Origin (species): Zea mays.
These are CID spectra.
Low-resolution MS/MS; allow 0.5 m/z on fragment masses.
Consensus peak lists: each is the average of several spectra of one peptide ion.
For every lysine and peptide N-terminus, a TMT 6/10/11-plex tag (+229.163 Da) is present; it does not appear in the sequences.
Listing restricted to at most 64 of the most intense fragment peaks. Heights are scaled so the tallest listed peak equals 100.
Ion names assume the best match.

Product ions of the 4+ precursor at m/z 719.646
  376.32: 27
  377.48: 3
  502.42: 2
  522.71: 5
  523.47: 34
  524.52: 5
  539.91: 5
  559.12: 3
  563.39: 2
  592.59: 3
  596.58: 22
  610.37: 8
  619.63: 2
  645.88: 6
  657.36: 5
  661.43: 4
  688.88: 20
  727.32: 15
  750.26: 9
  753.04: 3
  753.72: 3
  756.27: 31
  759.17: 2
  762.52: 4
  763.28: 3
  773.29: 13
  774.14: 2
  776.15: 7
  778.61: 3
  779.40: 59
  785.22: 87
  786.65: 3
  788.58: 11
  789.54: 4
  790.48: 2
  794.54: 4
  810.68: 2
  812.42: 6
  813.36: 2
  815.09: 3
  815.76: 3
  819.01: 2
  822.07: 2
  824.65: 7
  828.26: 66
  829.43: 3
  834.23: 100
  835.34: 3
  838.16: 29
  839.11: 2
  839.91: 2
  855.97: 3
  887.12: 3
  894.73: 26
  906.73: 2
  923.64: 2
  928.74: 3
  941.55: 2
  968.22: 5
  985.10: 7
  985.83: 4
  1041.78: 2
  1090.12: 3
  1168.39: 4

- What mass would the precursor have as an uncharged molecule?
  It is 2874.555 Da, since (m/z − 1.00728) × 4 gives that value.

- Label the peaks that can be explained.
  y1 = 376.32, y2 = 523.47, y3 = 610.37, y5 = 812.42, y6 = 941.55, b8^2 = 596.58, b11^2 = 753.04, b12^2 = 788.58, b13^2 = 838.16, b14^2 = 894.73, b15^2 = 968.22, b16^3 = 688.88, b17^2 = 1090.12, b17^3 = 727.32, b18^3 = 756.27, b19^3 = 785.22, b18-18^3 = 750.26, b12-18^2 or b19-18^3 = 779.40, b20^3 or y13-18^2 = 834.23, y1 isotope = 377.48, y2 isotope = 524.52, y5 isotope = 813.36

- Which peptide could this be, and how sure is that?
  RDDHLLVLPTDAVLFEDSSFK (0.99)

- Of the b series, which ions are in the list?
  b8, b11, b12, b13, b14, b15, b16, b17, b18 and b19.

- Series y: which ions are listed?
  y1, y2, y3, y5 and y6.

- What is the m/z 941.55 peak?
  Ion: y6. m/z: 941.55. Corresponds to the last 6 residues (EDSSFK), charge 1+.